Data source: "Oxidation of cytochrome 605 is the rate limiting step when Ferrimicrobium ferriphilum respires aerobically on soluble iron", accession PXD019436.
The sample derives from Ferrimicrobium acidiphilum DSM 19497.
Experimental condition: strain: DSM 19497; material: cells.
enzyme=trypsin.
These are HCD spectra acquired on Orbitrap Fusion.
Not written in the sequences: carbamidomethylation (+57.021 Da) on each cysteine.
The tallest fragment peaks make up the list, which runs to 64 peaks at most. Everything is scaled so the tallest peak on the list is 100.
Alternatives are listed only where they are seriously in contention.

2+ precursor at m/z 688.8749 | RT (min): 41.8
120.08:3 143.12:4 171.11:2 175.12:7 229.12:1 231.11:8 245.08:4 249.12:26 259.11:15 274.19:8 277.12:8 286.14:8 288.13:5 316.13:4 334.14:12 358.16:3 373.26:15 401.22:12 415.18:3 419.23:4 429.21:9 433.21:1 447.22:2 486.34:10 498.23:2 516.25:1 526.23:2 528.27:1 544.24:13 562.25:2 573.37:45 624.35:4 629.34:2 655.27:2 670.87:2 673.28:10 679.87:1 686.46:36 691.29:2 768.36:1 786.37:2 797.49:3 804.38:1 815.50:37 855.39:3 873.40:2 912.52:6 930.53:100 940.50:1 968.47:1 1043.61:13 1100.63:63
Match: EFGLDELSIVVR
Chance of being right: 99%
Precursor mass error: +0.4 ppm; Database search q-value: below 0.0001; Protein match: Uncharacterized protein (FEAC_21220, A0A0D8FS95); Location: 41-52; Measured neutral mass: 1375.735 Da; Residues whose order the peaks leave open: none
Interpreted peaks: 175.12 (y1), 274.19 (y2), 373.26 (y3), 486.34 (y4), 573.37 (y5), 686.46 (y6), 815.50 (y7), 930.53 (y8), 1043.61 (y9), 1100.63 (y10), 624.35 (y11++), 277.12 (b2), 334.14 (b3), 447.22 (b4), 562.25 (b5), 691.29 (b6), 804.38 (b7), 797.49 (y7-H2O), 912.52 (y8-H2O), 259.11 (b2-H2O), 316.13 (b3-H2O), 429.21 (b4-H2O), 544.24 (b5-H2O), 673.28 (b6-H2O), 786.37 (b7-H2O), 873.40 (b8-H2O), 249.12 (a2), 419.23 (a4), 679.87 (precursor-H2O++), 143.12 (internal-GL-CO), 171.11 (internal-GL), 229.12 (internal-LD), 245.08 (internal-DE), 286.14 (internal-GLD), 358.16 (internal-LDE), 415.18 (internal-GLDE), 433.21 (internal-FGLD), 120.08 (Imm-F)